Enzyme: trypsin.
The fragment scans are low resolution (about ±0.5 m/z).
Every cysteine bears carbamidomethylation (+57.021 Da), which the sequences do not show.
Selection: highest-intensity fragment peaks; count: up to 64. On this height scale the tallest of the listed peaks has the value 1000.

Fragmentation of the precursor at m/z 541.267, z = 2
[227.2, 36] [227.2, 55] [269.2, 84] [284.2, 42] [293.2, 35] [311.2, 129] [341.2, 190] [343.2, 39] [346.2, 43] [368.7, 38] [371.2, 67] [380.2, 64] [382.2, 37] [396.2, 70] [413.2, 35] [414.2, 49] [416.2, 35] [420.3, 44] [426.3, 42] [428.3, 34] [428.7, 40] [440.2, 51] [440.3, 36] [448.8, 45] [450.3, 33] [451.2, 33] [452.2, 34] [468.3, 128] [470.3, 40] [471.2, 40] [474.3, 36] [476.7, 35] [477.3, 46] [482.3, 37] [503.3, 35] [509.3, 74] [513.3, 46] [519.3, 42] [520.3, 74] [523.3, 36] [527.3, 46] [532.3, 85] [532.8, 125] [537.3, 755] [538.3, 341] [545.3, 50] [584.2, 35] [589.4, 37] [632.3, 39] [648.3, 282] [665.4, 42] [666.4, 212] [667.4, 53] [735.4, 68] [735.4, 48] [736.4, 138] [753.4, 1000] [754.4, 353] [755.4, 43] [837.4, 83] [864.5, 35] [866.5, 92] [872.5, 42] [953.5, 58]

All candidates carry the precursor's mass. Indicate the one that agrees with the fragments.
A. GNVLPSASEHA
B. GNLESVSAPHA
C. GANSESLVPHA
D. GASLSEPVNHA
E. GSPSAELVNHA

Option D.

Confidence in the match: 99%
Peak labels: 227.2: y2 | 269.2: y5^2 | 311.2: b4-H2O | 341.2: y3 | 416.2: b5 | 440.2: y4 | 468.3: y9-H2O^2 | 519.3: y5-H2O | 520.3: y5-NH3 | 527.3: b6-H2O | 532.3: precursor-H2O^2 | 537.3: y5 | 538.3: y5 iso1 | 545.3: b6 | 648.3: y6-H2O | 666.4: y6 | 667.4: y6 iso1 | 735.4: y7-H2O | 736.4: y7-NH3 | 753.4: y7 | 754.4: y7 iso1 | 837.4: b9-H2O | 866.5: y8 | 953.5: y9